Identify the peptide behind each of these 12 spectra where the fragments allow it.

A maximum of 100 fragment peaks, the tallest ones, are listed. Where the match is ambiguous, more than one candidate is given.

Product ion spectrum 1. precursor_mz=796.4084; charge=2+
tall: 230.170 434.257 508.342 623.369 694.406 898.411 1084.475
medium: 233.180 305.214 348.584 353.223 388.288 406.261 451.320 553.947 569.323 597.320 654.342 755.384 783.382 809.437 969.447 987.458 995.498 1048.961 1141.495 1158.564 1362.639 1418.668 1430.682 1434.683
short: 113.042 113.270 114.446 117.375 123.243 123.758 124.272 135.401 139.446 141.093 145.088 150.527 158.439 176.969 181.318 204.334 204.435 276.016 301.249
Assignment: (+304.21)-EYGEDAN(+0.98)GK(+304.21)
Probability: 99%
Formula: C56[13C]14H108N12[15N]4O25; Mass error: -0.0 ppm
Ion assignments: [(305.214, "whole tag"), (406.261, "a(1)+"), (434.257, "b(1)+"), (451.320, "y(1)+"), (508.342, "y(2)+"), (569.323, "a(2)+"), (597.320, "b(2)+"), (623.369, "y(3)+"), (654.342, "b(3)+"), (694.406, "y(4)+"), (755.384, "a(4)+"), (783.382, "b(4)+"), (809.437, "y(5)+"), (898.411, "b(5)+"), (969.447, "b(6)+"), (995.498, "y(7)+"), (1084.475, "b(7)+"), (1141.495, "b(8)+"), (1158.564, "y(8)+")]

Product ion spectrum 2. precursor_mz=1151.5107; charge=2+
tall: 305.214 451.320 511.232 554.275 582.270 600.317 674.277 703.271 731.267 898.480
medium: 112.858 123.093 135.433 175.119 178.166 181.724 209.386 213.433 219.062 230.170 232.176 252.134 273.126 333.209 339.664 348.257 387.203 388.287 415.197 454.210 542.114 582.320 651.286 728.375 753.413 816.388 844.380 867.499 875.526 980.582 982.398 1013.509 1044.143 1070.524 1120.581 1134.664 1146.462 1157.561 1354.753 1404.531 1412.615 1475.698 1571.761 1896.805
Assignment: [+304.2071]-C[+45.9877]GAC[+45.9877]PPGYSGN[+0.9840]GIQC[+45.9877]K[+304.2071]
Probability: 90%
Ion assignments: [(252.134, "internal PPG"), (305.214, "whole tag"), (415.197, "internal PPGY"), (451.320, "y(1)+"), (454.210, "b(1)+"), (511.232, "b(2)+"), (554.275, "a(3)+"), (582.270, "b(3)+"), (600.317, "y(2)+"), (703.271, "a(4)+"), (728.375, "y(3)+"), (731.267, "b(4)+"), (898.480, "y(5)+"), (982.398, "b(7)+"), (1013.509, "y(6)+"), (1070.524, "y(7)+"), (1157.561, "y(8)+"), (1404.531, "b(11)+"), (1571.761, "y(12)+")]

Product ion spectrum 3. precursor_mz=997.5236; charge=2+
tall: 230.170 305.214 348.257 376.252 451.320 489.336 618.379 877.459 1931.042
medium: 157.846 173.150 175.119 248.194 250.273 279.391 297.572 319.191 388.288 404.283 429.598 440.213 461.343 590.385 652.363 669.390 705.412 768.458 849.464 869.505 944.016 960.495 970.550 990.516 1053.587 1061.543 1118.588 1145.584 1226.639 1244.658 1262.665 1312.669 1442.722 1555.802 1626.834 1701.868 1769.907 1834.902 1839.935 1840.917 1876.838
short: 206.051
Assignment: (+304.21)-ALESGDM(+15.99)TTVW(+31.99)K(+304.21)
Probability: 90%
Formula: C74[13C]14H142N16[15N]4O29S; Mass error: +0.2 ppm
Ion assignments: [(305.214, "whole tag"), (348.257, "a(1)+"), (376.252, "b(1)+"), (451.320, "y(1)+"), (461.343, "a(2)+"), (489.336, "b(2)+"), (590.385, "a(3)+"), (618.379, "b(3)+"), (652.363, "y(2)-NH3+"), (669.390, "y(2)+"), (705.412, "b(4)+"), (768.458, "y(3)+"), (849.464, "a(6)+"), (869.505, "y(4)+"), (877.459, "b(6)+"), (960.495, "b(7)-CH4SO+"), (970.550, "y(5)+"), (1053.587, "y(6)-CH4SO+"), (1061.543, "b(8)-CH4SO+"), (1312.669, "y(9)-CH4SO+")]

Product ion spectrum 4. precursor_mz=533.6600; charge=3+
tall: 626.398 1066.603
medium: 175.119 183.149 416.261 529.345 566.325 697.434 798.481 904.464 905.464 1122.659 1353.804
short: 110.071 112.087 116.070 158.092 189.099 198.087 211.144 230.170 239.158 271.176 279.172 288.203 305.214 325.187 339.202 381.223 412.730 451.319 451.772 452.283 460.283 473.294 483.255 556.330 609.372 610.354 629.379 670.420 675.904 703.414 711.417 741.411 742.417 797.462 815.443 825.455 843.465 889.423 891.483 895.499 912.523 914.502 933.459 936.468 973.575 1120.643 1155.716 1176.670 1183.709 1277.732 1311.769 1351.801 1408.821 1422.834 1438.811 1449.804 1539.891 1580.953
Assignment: no reliable match

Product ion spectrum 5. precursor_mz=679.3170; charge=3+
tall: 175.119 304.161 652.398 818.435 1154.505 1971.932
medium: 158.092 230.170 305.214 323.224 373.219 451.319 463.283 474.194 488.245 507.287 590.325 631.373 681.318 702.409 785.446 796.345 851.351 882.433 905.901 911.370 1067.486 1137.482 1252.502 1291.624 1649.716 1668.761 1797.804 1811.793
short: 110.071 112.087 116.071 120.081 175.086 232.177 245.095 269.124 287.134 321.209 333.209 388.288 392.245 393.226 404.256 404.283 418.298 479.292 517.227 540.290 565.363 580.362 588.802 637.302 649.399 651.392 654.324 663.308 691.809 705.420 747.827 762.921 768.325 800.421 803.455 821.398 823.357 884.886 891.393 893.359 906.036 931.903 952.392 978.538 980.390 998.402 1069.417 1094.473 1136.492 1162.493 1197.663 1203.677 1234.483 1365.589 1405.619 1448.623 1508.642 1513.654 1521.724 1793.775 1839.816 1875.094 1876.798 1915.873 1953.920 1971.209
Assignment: (+304.21)-W(+15.99)M(+15.99)IDSRDDFTEER
Probability: 90%
Formula: C80[13C]7H131N21[15N]2O31S; Mass error: +0.7 ppm
Ion assignments: [(112.087, "imm. R-NH3"), (120.081, "imm. F"), (158.092, "y(1)-NH3+"), (175.119, "y(1)+"), (287.134, "y(2)-NH3+"), (304.161, "y(2)+"), (305.214, "whole tag"), (474.194, "internal DSRD"), (479.292, "a(1)+"), (507.287, "b(1)+"), (517.227, "y(4)-NH3+"), (590.325, "b(2)-CH4SO+"), (654.324, "b(2)+"), (663.308, "y(5)-H2O+"), (681.318, "y(5)+"), (691.809, "y(11)++"), (796.345, "y(6)+"), (818.435, "b(4)-CH4SO+"), (882.433, "b(4)+"), (893.359, "y(7)-H2O+"), (911.370, "y(7)+"), (1136.492, "y(9)-H2O+"), (1137.482, "y(9)-NH3+"), (1154.505, "y(9)+"), (1252.502, "y(10)-NH3+"), (1291.624, "b(8)-CH4SO+"), (1365.589, "y(11)-NH3+")]

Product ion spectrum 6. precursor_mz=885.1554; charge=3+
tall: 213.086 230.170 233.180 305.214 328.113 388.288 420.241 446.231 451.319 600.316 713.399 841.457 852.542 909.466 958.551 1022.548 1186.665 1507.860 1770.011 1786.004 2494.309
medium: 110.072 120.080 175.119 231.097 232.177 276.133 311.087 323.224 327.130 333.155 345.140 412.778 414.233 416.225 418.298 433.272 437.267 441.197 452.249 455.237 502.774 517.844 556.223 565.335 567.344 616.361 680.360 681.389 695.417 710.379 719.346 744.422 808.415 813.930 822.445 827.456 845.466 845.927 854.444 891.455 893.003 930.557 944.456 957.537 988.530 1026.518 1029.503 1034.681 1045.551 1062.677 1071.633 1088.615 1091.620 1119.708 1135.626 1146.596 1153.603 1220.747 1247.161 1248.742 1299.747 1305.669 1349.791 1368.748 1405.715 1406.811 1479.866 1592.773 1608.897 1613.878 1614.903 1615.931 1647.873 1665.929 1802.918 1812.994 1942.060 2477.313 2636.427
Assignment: [+304.2071]-DK[+304.2071]PLGETGTTGFQIC[+45.9877]K[+304.2071]
Probability: 90%
Ion assignments: [(120.080, "imm. F"), (305.214, "whole tag"), (333.155, "internal GFQ"), (345.140, "internal GETG"), (420.241, "b(1)+"), (451.319, "y(1)+"), (600.316, "y(2)+"), (616.361, "b(6)-NH3++"), (713.399, "y(3)+"), (841.457, "y(4)+"), (852.542, "b(2)+"), (988.530, "y(5)+"), (1034.681, "a(4)+"), (1045.551, "y(6)+"), (1062.677, "b(4)+"), (1119.708, "b(5)+"), (1146.596, "y(7)+"), (1220.747, "a(6)+"), (1248.742, "b(6)+"), (1349.791, "b(7)+"), (1405.715, "y(10)+"), (1406.811, "b(8)+"), (1479.866, "a(9)+"), (1507.860, "b(9)+"), (1608.897, "b(10)+"), (1665.929, "b(11)+"), (1812.994, "b(12)+")]

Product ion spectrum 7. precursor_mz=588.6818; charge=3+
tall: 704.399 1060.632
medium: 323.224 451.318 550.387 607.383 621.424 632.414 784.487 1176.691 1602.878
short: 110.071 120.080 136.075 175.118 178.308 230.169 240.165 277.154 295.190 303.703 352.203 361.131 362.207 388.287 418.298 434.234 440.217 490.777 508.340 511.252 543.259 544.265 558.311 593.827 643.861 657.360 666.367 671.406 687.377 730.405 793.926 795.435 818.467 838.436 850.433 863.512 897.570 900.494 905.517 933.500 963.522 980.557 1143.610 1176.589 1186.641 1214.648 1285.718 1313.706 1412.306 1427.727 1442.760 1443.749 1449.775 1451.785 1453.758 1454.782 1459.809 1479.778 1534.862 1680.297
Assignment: (+304.21)-RQN(+0.98)YLYAVK(+304.21)
Probability: 98%
Formula: C69[13C]14H132N16[15N]4O21; Mass error: +0.5 ppm
Ion assignments: [(136.075, "imm. Y"), (277.154, "internal YL"), (295.190, "b(2)++"), (434.234, "b(4)++"), (440.217, "internal YLY"), (451.318, "y(1)+"), (490.777, "b(5)++"), (511.252, "internal YLYA"), (550.387, "y(2)+"), (621.424, "y(3)+"), (657.360, "b(8)++"), (687.377, "b(3)-NH3+"), (704.399, "b(3)+"), (784.487, "y(4)+"), (850.433, "b(4)-NH3+"), (897.570, "y(5)+"), (963.522, "b(5)-NH3+"), (1060.632, "y(6)+"), (1143.610, "b(6)+"), (1214.648, "b(7)+"), (1285.718, "a(8)+"), (1313.706, "b(8)+")]

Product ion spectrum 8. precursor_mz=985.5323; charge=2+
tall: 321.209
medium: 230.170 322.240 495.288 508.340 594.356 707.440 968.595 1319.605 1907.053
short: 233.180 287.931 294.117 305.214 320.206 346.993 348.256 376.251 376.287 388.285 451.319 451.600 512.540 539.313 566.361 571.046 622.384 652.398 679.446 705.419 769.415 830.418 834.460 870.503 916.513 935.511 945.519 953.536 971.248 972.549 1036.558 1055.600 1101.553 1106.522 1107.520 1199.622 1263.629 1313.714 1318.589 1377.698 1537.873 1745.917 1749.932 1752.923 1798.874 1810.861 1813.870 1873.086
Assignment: (+304.21)-W(+3.99)VIYTTEM(+15.99)NGK(+304.21)
Probability: 90%
Formula: C76[13C]14H142N16[15N]4O26S; Mass error: +1.2 ppm
Ion assignments: [(305.214, "whole tag"), (451.319, "y(1)+"), (495.288, "b(1)+"), (508.340, "y(2)+"), (566.361, "a(2)+"), (594.356, "b(2)+"), (622.384, "y(3)+"), (679.446, "a(3)+"), (705.419, "y(4)-CH4SO+"), (707.440, "b(3)+"), (769.415, "y(4)+"), (834.460, "y(5)-CH4SO+"), (870.503, "b(4)+"), (935.511, "y(6)-CH4SO+"), (953.536, "b(5)-H2O+"), (1036.558, "y(7)-CH4SO+"), (1199.622, "y(8)-CH4SO+"), (1263.629, "y(8)+")]

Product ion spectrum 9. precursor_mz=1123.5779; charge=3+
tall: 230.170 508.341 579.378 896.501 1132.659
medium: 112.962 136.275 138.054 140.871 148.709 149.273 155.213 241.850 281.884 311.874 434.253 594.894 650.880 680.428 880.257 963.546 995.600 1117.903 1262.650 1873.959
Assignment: (+304.21)-EK(+304.21)EHPAGGASGEDASGPGTQSETAGK(+304.21) isolated at M+1
Probability: 90%
Formula: C122[13C]21H230N34[15N]6O52
Ion assignments: [(434.253, "b(1)+"), (508.341, "y(2)+"), (579.378, "y(3)+"), (650.880, "b(6)++"), (680.428, "y(4)+"), (896.501, "y(6)+"), (995.600, "b(3)+"), (1132.659, "b(4)+"), (1262.650, "y(10)-NH3+"), (1873.959, "b(13)+")]

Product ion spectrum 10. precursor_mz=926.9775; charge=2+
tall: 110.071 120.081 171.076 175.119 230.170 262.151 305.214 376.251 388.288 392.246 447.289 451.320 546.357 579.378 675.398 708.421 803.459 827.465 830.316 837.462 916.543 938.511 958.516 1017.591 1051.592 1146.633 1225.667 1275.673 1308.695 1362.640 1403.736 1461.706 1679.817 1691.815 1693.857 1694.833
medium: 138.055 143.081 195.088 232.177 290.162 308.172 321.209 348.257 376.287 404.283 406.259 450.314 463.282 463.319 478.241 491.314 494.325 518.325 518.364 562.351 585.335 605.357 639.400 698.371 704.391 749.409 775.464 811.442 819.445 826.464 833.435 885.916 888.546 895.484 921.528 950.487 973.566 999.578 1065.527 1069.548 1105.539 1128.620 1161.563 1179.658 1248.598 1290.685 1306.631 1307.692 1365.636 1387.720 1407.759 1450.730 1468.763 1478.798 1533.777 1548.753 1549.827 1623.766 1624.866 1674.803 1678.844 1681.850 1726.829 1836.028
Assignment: (+304.21)-SVGGSGGGSFGD(-18.01)NLVTR
Probability: 35%
Ion assignments: [(120.081, "imm. F"), (175.119, "y(1)+"), (305.214, "whole tag"), (392.246, "b(1)+"), (463.319, "a(2)+"), (491.314, "b(2)+"), (585.335, "y(5)-NH3+"), (605.357, "b(4)+"), (749.409, "b(6)+"), (950.487, "b(9)+"), (1161.563, "y(12)+"), (1248.598, "y(13)+"), (1362.640, "y(15)+"), (1365.636, "b(13)+"), (1461.706, "y(16)+"), (1678.844, "b(16)+")]

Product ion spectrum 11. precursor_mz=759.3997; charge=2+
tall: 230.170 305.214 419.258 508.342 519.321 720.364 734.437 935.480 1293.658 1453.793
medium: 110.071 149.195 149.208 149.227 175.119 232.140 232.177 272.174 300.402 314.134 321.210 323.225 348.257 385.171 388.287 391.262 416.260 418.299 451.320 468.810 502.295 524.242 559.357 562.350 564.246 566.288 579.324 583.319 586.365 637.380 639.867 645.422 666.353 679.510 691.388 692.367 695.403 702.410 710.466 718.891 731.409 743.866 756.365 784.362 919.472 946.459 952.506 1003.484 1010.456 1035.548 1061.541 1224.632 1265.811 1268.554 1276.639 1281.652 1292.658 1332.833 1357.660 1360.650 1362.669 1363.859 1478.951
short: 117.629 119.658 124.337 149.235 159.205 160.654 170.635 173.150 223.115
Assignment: (+304.21)-NM(+15.99)W(+31.99)PEGK(+304.21)
Probability: 90%
Formula: C54[13C]14H106N12[15N]4O20S; Mass error: +0.5 ppm
Ion assignments: [(305.214, "whole tag"), (391.262, "a(1)+"), (419.258, "b(1)+"), (451.320, "y(1)+"), (502.295, "b(2)-CH4SO+"), (508.342, "y(2)+"), (566.288, "b(2)+"), (637.380, "y(3)+"), (720.364, "b(3)-CH4SO+"), (734.437, "y(4)+"), (756.365, "a(3)+"), (784.362, "b(3)+"), (935.480, "y(5)-NH3+"), (946.459, "b(5)-CH4SO+"), (952.506, "y(5)+"), (1003.484, "b(6)-CH4SO+"), (1010.456, "b(5)+"), (1035.548, "y(6)-CH4SO+")]

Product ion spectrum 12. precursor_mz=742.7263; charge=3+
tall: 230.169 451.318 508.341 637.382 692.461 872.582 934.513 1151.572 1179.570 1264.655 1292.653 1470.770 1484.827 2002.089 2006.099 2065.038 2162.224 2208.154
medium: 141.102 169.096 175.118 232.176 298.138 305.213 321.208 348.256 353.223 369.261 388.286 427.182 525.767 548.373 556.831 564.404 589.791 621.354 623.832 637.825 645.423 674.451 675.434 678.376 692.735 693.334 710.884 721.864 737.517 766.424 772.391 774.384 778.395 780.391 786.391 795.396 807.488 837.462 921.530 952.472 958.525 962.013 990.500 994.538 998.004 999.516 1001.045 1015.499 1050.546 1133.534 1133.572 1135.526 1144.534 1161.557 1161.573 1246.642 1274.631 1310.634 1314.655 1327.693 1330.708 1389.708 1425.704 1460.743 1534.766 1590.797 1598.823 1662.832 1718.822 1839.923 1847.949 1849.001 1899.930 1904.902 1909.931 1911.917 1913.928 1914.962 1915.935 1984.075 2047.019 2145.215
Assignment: (+304.21)-ERW(+15.99)GSNELPAEEGK(+304.21)
Probability: 65%
Ion assignments: [(298.138, "internal PAE"), (305.213, "whole tag"), (427.182, "internal PAEE"), (451.318, "y(1)+"), (508.341, "y(2)+"), (525.767, "b(6)++"), (637.382, "y(3)+"), (637.825, "b(8)-H2O++"), (721.864, "b(10)-H2O++"), (766.424, "y(4)+"), (786.391, "b(11)-H2O++"), (795.396, "b(11)++"), (837.462, "y(5)+"), (934.513, "y(6)+"), (1151.572, "a(7)+"), (1161.557, "b(7)-H2O+"), (1179.570, "b(7)+"), (1264.655, "a(8)+"), (1274.631, "b(8)-H2O+"), (1292.653, "b(8)+"), (1389.708, "b(9)+"), (1460.743, "b(10)+"), (1718.822, "b(12)+")]

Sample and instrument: Sample origin: Mus musculus. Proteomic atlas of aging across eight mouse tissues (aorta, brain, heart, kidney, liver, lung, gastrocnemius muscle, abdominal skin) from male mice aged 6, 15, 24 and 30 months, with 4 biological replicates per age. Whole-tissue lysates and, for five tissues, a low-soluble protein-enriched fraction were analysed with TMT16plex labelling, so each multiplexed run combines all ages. Proteins were cut into peptides with trypsin. Tandem mass spectra were obtained on Orbitrap Fusion Lumos.